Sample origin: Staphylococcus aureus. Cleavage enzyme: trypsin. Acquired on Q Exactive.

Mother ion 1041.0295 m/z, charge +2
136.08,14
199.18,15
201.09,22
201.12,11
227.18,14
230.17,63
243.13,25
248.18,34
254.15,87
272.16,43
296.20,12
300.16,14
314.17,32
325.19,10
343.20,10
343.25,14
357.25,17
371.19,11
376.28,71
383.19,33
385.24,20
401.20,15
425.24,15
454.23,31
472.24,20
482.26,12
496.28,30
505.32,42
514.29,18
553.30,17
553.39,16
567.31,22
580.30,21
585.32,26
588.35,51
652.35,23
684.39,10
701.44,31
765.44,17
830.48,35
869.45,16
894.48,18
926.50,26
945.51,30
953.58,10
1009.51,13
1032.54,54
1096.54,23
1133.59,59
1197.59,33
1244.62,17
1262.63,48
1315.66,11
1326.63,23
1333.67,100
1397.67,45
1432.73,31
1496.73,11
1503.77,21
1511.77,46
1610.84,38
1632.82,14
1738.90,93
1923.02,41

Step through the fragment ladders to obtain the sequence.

Since the precursor at m/z 1041.0295 has charge 2+, its neutral mass is 2080.044 Da.

y fragments, read from the C-terminus, starting with one water and one proton (19.018):
y1 376.28: +357.26 = K(+229.16)
y2 505.32: +129.04 = E
y3 652.35: +147.03 = M(+15.99)
y4 765.44: +113.09 = L/I
y5 894.48: +129.04 = E
y6 1009.51: +115.03 = D
y7 1096.54: +87.03 = S
y8 1197.59: +101.05 = T
y9 1326.63: +129.04 = E
y10 1397.67: +71.04 = A
y11 1496.73: +99.06 = V
Going from the last y ion to the whole peptide (MH+): 584.32 = a gap that this step does not resolve

Stepping through the b ions from the N-terminus, beginning from a proton (1.007):
b ion 272.16: +271.15 = a gap that this step does not resolve
b ion 385.24: +113.08 = L/I
b ion 514.29: +129.05 = E
b ion 585.32: +71.03 = A
b ion 684.39: +99.07 = V

These steps get as far as (271.15 Da)LEAVAETSDELM[+15.9949]EK[+229.1629], leaving the gaps open. L = Leu or Ile.

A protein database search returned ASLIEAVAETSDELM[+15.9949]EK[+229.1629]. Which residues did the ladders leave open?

271.15: ASL, 271.153 by calculation
The whole peptide comes to 2080.045 Da, against 2080.044 measured.

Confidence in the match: confident
Identified fragments: y1 (376.28) | y2 (505.32) | y3 (652.35) | y4 (765.44) | y5 (894.48) | y6 (1009.51) | y7 (1096.54) | y8 (1197.59) | y9 (1326.63) | y10 (1397.67) | y11 (1496.73) | b3 (272.16) | b4 (385.24) | b5 (514.29) | b6 (585.32) | b7 (684.39) | y3-CH4SO (588.35) | y4-CH4SO (701.44) | y5-CH4SO (830.48) | y6-CH4SO (945.51) | y7-CH4SO (1032.54) | y8-CH4SO (1133.59) | y9-CH4SO (1262.63) | y10-CH4SO (1333.67) | y11-CH4SO (1432.73) | y12-CH4SO (1503.77) | y13-CH4SO (1632.82) | b3-H2O (254.15) | b5-H2O (496.28) | b6-H2O (567.31) | a4 (357.25) | internal-EAV (300.16) | internal-IEA (314.17) | internal-EAVA (371.19) | internal-VAET (401.20) | cleaved tag (230.17)